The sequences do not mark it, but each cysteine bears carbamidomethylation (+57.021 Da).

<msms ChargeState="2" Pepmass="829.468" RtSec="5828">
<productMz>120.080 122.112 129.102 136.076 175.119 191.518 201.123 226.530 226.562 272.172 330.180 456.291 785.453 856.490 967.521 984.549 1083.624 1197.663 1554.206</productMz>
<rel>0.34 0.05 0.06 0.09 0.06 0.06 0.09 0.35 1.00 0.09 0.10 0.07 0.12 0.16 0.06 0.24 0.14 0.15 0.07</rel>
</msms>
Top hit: LSFLNVQATLDALPR (99%)
Modified residues: none
Elemental formula: C75H124N20O22
Theoretical neutral mass: 1656.9199 Da
Marked peaks:
120.080  imm. F
175.119  y1
201.123  b2
272.172  y2
330.180  b3-18
456.291  y4
785.453  y7
856.490  y8
967.521  y9-17
984.549  y9
1083.624  y10
1197.663  y11

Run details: This sample is of Fomitopsis pinicola origin. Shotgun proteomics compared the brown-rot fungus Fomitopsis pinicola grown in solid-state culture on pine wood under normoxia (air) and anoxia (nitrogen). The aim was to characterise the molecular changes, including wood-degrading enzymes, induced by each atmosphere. Digestion: trypsin. Tandem mass spectra were obtained on Orbitrap Exploris 480.